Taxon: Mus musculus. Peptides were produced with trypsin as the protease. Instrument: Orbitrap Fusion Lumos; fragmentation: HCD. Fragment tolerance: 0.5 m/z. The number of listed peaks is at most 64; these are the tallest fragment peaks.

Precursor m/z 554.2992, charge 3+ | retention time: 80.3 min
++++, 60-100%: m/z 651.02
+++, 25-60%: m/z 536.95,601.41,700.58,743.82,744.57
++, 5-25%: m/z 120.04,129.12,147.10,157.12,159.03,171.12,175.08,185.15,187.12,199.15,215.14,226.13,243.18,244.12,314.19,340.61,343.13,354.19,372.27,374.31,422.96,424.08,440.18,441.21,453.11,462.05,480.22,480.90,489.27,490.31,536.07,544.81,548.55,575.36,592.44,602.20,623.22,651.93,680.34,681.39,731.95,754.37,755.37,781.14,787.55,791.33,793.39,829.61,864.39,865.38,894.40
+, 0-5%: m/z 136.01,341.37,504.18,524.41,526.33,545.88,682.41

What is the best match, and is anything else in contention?
SSSVVELDLEGTRIR
Posterior probability: 0.99
Also possible: none close

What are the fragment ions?
- a_2, 147.10
- y_1 or b_2, 175.08
- b_3-18, 244.12
- y_7(2+), 422.96
- y_8(2+), 480.22
- y_9(2+), 536.95
- y_10(2+), 601.41
- y_11(2+), 651.02
- y_12(2+), 700.58
- b_14(2+) or y_13(2+), 743.82
- y_14(2+), 787.55

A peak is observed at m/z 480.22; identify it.
m/z 480.22 corresponds to y_8(2+), i.e. the last 8 residues (DLEGTRIR), charge 2+.

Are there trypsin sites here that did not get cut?
It contains 1, located after R13.